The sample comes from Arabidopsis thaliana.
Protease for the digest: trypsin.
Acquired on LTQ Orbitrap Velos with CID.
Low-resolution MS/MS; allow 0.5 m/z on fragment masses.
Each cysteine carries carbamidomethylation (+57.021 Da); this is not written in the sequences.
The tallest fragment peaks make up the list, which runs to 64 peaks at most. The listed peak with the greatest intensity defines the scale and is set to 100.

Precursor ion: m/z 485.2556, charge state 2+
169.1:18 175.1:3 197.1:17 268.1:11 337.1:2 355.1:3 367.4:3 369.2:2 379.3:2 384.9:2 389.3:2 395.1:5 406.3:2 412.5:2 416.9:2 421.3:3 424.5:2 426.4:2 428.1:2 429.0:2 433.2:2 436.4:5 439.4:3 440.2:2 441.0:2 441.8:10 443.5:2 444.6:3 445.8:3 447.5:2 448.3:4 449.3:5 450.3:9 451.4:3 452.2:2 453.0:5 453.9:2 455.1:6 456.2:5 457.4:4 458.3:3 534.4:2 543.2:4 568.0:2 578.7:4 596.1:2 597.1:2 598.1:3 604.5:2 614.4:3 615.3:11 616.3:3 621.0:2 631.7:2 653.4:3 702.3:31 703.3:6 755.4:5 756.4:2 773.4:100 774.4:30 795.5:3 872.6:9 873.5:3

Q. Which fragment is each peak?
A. y1+ +R (175.1); y3+ +VD (389.3); y5+ +EP (615.3); y6+ +S (702.3); y7+ +A (773.4); y8+ +V (872.6); b2+ +PV (197.1); b3+ +A (268.1); b4+ +S (355.1); b8+ (795.5); y7-H2O+ (755.4); b4-H2O+ (337.1); a2+ (169.1); y5+ 13C (616.3); y6+ 13C (703.3); y7+ 13C (774.4); y8+ 13C (873.5)

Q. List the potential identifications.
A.
* PVASEPVDR (confident)

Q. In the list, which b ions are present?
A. b2, b3, b4 and b8.

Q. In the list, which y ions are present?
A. y1, y3, y5, y6, y7 and y8.

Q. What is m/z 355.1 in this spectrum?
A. Ion: b4+. m/z: 355.1. Corresponds to the first 4 residues (PVAS), charge 1+.